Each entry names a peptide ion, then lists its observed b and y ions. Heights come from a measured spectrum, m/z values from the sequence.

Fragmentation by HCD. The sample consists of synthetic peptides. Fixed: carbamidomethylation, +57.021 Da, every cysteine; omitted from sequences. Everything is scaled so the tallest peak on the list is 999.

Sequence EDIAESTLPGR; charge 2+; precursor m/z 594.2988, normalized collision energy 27
[
175.119 40 "y1"
232.140 40 "y2"
245.077 519 "b2"
329.193 829 "y3"
358.161 310 "b3"
380.203 10 "y7^2+"
415.722 10 "y8^2+"
429.198 140 "b4"
442.277 240 "y4"
472.264 40 "y9^2+"
543.325 310 "y5"
558.241 90 "b5"
630.357 999 "y6"
645.273 20 "b6"
746.320 20 "b7"
759.400 789 "y7"
830.437 899 "y8"
859.404 10 "b8"
943.521 110 "y9"
1058.548 20 "y10"
]

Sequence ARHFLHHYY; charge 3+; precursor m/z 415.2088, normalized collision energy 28
[
182.081 380 "y1"
183.106 50 "b3^2+"
228.146 100 "b2"
256.640 70 "b4^2+"
310.135 40 "y4^2+"
313.182 30 "b5^2+"
345.145 260 "y2"
365.204 410 "b3"
366.677 30 "y5^2+"
381.712 220 "b6^2+"
440.211 50 "y6^2+"
450.241 719 "b7^2+"
482.203 180 "y3"
508.741 30 "y7^2+"
512.273 270 "b4"
531.773 150 "b8^2+"
619.262 220 "y4"
625.357 210 "b5"
732.346 50 "y5"
762.416 999 "b6"
879.415 20 "y6"
899.475 30 "b7"
]

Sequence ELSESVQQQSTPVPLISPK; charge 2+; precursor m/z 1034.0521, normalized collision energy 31
[
147.113 120 "y1"
243.134 50 "b2"
244.166 360 "y2"
330.166 100 "b3"
331.198 629 "y3"
444.282 100 "y4"
546.241 50 "b5"
645.309 80 "b6"
654.419 999 "y6"
773.368 70 "b7"
850.540 539 "y8"
901.426 90 "b8"
951.587 170 "y9"
1029.485 60 "b9"
1038.619 380 "y10"
1166.678 200 "y11"
1294.737 170 "y12"
1422.795 190 "y13"
1521.864 50 "y14"
1608.896 50 "y15"
]

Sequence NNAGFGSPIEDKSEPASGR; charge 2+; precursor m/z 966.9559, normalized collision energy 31
[
175.119 30 "y1"
229.093 480 "b2"
232.140 30 "y2"
300.130 330 "b3"
319.172 50 "y3"
357.152 260 "b4"
487.262 999 "y5"
504.220 100 "b5"
616.305 160 "y6"
643.323 290 "y12^2+"
648.274 110 "b7"
686.839 60 "y13^2+"
703.337 350 "y7"
715.350 220 "y14^2+"
788.884 250 "y15^2+"
817.394 370 "y16^2+"
831.432 400 "y8"
852.913 420 "y17^2+"
909.935 160 "y18^2+"
946.459 280 "y9"
987.453 30 "b10"
1075.501 240 "y10"
1285.638 889 "y12"
1372.670 160 "y13"
1429.692 400 "y14"
1446.650 60 "b14"
1633.782 100 "y16"
]